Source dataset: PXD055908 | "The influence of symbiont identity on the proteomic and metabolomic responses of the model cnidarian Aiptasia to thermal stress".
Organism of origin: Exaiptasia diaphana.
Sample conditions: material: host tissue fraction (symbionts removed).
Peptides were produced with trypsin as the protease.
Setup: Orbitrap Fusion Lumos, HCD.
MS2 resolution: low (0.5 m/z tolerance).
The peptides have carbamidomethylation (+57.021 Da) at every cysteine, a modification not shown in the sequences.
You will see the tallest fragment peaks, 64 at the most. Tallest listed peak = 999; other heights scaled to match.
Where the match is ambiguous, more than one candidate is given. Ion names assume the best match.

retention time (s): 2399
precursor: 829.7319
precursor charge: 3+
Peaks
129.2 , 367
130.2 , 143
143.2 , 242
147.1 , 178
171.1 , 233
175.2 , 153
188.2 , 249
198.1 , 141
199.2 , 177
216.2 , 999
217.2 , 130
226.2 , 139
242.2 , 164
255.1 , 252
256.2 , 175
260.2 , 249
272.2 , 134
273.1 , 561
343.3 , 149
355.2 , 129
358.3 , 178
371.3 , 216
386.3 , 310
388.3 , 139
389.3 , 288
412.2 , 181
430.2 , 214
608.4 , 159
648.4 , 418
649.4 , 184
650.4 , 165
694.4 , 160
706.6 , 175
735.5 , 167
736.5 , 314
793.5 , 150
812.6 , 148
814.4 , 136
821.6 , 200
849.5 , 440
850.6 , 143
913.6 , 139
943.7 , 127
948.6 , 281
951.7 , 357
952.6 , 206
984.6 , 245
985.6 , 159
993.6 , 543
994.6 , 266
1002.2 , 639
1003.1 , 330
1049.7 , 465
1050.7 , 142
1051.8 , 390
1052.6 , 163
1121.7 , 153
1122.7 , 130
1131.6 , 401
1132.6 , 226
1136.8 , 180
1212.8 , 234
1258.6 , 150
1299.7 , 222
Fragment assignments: {"y(1)-H2O": 129.2, "y(1)": 147.1, "a(2)": 188.2, "b(2)-H2O": 198.1, "b(2)-NH3": 199.2, "b(2)": 216.2, "y(2)-H2O": 242.2, "b(3)-H2O": 255.1, "y(2)": 260.2, "b(3)": 273.1, "a(4)": 358.3, "y(3)-NH3": 371.3, "b(4)": 386.3, "y(3)": 388.3, "y(5)": 648.4, "y(5) isotope": 649.4, "y(13)-H2O++": 821.6, "y(16)++": 951.7, "y(8)": 993.6, "y(8) isotope": 994.6, "y(17)++": 1002.2, "y(18)++": 1051.8, "y(9)": 1121.7, "y(9) isotope": 1122.7, "y(20)++": 1136.8, "y(10)": 1258.6}
Candidate sequences:
#1 NTGLVTGGQWNTHQGCQPYQIK (prob. 99%)
Mods: only the fixed ones
Molecular formula: C107H163N33O34S
Calculated mass: 2486.1761 Da
Matched intensity: 50%
Cleavages seen: 12 of 21
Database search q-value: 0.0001
Source protein: Peptidase C1A papain C-terminal domain-containing protein (A0A913WWU2)
Location: 165-186
Taxon: Exaiptasia diaphana
Observed mass: 2486.174 Da
Order not fixed by the main ion series: N1-T2, G7-T12, G15-Q17, P18-Y19